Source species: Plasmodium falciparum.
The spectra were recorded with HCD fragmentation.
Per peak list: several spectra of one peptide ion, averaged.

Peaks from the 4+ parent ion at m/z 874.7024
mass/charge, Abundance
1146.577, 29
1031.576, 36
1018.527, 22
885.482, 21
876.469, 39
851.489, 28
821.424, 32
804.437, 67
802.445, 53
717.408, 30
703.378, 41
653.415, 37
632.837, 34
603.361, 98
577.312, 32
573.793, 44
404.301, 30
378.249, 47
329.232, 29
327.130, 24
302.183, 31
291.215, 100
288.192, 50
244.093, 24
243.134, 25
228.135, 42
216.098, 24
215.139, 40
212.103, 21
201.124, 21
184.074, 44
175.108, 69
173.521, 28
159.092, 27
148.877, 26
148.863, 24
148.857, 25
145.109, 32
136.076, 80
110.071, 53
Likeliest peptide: (+144.10)-QTITDVTNELDLLVQYSC(+57.02)NLNISNPQSK(+144.10), probability 90%
Elemental formula: C144[13C]6H247N39[15N]2O52S; Stretches of unproven order: Q1-D5, T7-E9, L10-L20, N21-I22, P25-Q26
Matched peaks:
* 291.215 = y1
* 603.361 = y4
* 136.076 = immonium Y
* 804.437 = y6
* 802.445 = b6
* 378.249 = y2
* 228.135 = VQ internal
* 703.378 = b5
* 215.139 = TI internal
* 1031.576 = y8
* 145.109 = tag ion
* 302.183 = y4++
* 717.408 = y5
* 1146.577 = b9
* 243.134 = EL internal
* 216.098 = TN internal
* 244.093 = NE internal
* 201.124 = VT internal
* 885.482 = b7-H2O
* 212.103 = NP internal